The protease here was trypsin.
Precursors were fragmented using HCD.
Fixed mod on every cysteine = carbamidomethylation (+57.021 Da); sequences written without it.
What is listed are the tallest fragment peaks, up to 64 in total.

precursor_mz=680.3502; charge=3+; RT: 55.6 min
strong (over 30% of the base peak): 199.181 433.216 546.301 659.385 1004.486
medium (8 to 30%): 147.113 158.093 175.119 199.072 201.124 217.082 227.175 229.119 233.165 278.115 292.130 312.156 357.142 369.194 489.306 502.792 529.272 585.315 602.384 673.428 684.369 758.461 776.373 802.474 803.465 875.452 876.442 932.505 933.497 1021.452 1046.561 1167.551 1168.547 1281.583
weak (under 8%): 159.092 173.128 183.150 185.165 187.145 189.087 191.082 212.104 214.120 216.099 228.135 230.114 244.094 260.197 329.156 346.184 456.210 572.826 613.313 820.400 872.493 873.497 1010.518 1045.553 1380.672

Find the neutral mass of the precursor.
Mass (neutral) 2038.029 Da, computed as (m/z − 1.00728) × 3.

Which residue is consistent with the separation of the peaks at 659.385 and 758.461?
The spacing of 99.076 matches valine (V), whose residue mass is 99.068.

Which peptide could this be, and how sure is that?
LFNTHYVEYNVLLSNGR, very strong, 99%

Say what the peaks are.
546.301 y5, 659.385 y6, 433.216 y4, 199.181 internal LL-CO, 1004.486 b8, 1281.583 b10, 776.373 b6, 227.175 internal LL, 758.461 y7, 233.165 a2, 175.119 y1, 1168.547 b9 M+1, 278.115 internal YN, 201.124 internal LS, 1167.551 b9, 158.093 y1-NH3, 585.315 a5, 529.272 y5-NH3, 229.119 internal VE, 873.497 y8 M+1, 613.313 b5, 872.493 y8, 346.184 y3, 216.099 internal NT, 173.128 internal LS-CO, 214.120 internal NV, 1380.672 b11, 329.156 y3-NH3

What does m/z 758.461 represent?
What appears at m/z 758.461 is y7, namely the last 7 residues (VLLSNGR), charge 1+.

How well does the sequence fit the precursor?
Theory gives m/z 680.3497; the error is then +0.8 ppm.

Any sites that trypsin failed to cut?
None present.

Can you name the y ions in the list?
y1, y3, y4, y5, y6, y7 and y8.